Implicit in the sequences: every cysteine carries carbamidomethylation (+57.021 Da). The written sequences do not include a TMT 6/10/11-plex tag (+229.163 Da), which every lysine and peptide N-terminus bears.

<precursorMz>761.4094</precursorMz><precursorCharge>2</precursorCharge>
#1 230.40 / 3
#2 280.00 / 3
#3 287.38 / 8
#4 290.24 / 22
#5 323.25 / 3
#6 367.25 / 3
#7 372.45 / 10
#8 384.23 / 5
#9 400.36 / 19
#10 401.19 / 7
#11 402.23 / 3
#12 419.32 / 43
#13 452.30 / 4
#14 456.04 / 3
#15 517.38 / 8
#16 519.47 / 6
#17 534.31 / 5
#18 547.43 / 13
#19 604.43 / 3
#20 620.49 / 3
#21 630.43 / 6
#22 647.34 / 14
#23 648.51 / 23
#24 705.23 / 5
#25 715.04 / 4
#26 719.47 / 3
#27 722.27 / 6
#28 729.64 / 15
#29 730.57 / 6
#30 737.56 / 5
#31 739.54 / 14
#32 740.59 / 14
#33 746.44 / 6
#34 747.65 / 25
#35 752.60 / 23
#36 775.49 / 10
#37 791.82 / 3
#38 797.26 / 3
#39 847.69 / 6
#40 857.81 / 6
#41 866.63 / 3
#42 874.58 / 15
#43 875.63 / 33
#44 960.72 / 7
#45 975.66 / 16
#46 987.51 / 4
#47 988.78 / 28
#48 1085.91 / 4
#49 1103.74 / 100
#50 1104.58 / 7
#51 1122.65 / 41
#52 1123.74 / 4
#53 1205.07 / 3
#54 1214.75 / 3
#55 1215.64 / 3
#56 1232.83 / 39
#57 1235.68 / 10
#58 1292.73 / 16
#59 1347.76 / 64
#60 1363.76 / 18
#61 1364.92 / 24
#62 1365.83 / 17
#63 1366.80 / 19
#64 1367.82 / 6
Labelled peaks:
* 290.24 = y2
* 419.32 = y3
* 534.31 = y4
* 647.34 = y5
* 775.49 = y6
* 874.58 = y7
* 975.66 = y8
* 1122.65 = y9
* 1235.68 = y10
* 287.38 = b1
* 400.36 = b2
* 547.43 = b3
* 648.51 = b4
* 747.65 = b5
* 875.63 = b6
* 988.78 = b7
* 1103.74 = b8
* 1232.83 = b9
* 1347.76 = b10
* 517.38 = y4-NH3
* 729.64 = b5-H2O
* 1214.75 = b9-H2O
* 372.45 = a2
* 519.47 = a3
* 620.49 = a4
* 847.69 = a6
* 960.72 = a7
* 752.60 = prec-H2O^2
* 1123.74 = y9 isotope
Shortlist:
1) GIFTVQIDEDR, 0.99
Calculated monoisotopic mass: 1520.8038 Da | Precursor error: +0.3 ppm | Explained intensity: 72% | Protein: Laminin subunit alpha-2 (Lama2, Q60675)

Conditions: The biological material was derived from Mus musculus. Digestion protease: trypsin. These are CID spectra acquired on Orbitrap Fusion. Fragments were measured at unit resolution, so match them within 0.5 m/z.